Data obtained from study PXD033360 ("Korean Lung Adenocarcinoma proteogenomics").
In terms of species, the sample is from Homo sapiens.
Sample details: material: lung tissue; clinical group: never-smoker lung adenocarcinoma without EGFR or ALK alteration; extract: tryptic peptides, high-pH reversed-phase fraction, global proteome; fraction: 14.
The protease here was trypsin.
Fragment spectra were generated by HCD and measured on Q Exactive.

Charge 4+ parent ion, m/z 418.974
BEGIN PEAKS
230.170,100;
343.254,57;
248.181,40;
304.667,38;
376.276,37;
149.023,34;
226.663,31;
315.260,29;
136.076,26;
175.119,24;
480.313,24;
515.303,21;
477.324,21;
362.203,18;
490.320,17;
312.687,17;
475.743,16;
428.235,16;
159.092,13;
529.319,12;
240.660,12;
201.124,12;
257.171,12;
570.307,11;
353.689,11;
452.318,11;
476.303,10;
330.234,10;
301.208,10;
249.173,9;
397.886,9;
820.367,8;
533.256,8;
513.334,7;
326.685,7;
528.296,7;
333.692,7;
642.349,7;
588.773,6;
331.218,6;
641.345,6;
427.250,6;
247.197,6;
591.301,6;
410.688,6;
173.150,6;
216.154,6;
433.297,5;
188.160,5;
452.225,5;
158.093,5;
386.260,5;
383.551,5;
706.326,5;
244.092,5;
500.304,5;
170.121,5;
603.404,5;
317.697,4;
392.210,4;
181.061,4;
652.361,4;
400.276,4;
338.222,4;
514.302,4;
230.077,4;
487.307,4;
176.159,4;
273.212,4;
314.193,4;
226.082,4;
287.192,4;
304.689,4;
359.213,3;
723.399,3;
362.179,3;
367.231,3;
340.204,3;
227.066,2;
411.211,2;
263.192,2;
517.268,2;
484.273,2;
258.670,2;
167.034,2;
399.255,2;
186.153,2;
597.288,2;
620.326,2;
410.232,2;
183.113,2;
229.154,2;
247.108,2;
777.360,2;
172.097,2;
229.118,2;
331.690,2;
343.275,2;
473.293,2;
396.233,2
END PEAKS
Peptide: (+229.16)-LHQDINDYNRR (confident, 99%)
Molecular formula: C68[13C]4H114N23[15N]O22 | Calculated monoisotopic mass: 1671.8644 Da | Explained intensity: 46% | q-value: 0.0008 | Organism: Homo sapiens | Measured neutral mass: 1671.867 Da | Residues the ladder does not order: I5-N6, Y8-N9
Peak assignments: {"y1": 175.119, "y2": 331.218, "y4^2": 304.667, "y5^2": 362.179, "y7^2": 475.743, "y8^2": 533.256, "y9^2": 597.288, "b1": 343.254, "b2": 480.313, "b2^2": 240.660, "b3^2": 304.689, "b4": 723.399, "b4^2": 362.203, "y1-17": 158.093, "y2-17": 314.193, "y3-18": 427.250, "y3-17": 428.235, "y4-17": 591.301, "y5-17": 706.326, "y6-17": 820.367, "y6-17^2": 410.688, "y9-17^2": 588.773, "b4-17^2": 353.689, "b5-17^2": 410.232, "a1": 315.260, "a2": 452.318, "Imm-Y": 136.076, "whole tag": 230.170}